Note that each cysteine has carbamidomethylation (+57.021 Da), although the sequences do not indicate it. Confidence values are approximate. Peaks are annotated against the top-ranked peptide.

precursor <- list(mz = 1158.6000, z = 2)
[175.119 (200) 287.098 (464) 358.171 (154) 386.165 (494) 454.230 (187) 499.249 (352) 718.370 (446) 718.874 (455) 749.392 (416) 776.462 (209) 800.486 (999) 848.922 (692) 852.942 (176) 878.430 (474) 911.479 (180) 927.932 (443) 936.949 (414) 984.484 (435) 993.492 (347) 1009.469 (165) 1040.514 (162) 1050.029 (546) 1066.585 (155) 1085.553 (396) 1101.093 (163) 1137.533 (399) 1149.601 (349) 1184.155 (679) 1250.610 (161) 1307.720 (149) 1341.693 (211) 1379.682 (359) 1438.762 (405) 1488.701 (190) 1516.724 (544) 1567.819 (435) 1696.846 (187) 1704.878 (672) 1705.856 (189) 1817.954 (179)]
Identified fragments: {"800.486": "y8", "1066.585": "y10 +Q(deam)H", "1307.720": "y12 +QI", "1438.762": "y13 +M", "1567.819": "y14 +E", "1704.878": "y15 +H", "852.942": "y15++", "1817.954": "y16 +L", "1101.093": "y20++", "287.098": "b3 +DGN", "386.165": "b4 +V", "499.249": "b5 +L", "749.392": "b7 +LH", "878.430": "b8 +E", "1009.469": "b9 +M", "1137.533": "b10 +Q", "1250.610": "b11 +I", "1379.682": "b12 +Q(deam)", "1516.724": "b13 +H", "936.949": "b17++", "993.492": "b18++ +L", "1050.029": "b19++ +I", "1085.553": "b20++ +A", "848.922": "b15-H2O++", "927.932": "b17-H2O++", "984.484": "b18-H2O++", "358.171": "a4", "1149.601": "p-H2O++"}
Match: DGNVLLHEMQIQ(deam)HPTASLIAK, 99%
Error: -3.8 ppm
Bond coverage: 16 of 20
From protein: T-complex protein 1 subunit zeta (CCT6A, P40227)
Organism: Homo sapiens
Residues the ladder does not order: G2-N3, P14-S17

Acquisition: The sample material stems from Homo sapiens. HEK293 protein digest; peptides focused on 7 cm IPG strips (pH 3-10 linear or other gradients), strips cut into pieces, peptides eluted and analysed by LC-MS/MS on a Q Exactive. Sample conditions: run type: fraction series; strain: HEK293; material: cells; dose: 1 mg peptide; fraction: 04. Digestion of the proteins employed trypsin. Fragmentation by HCD.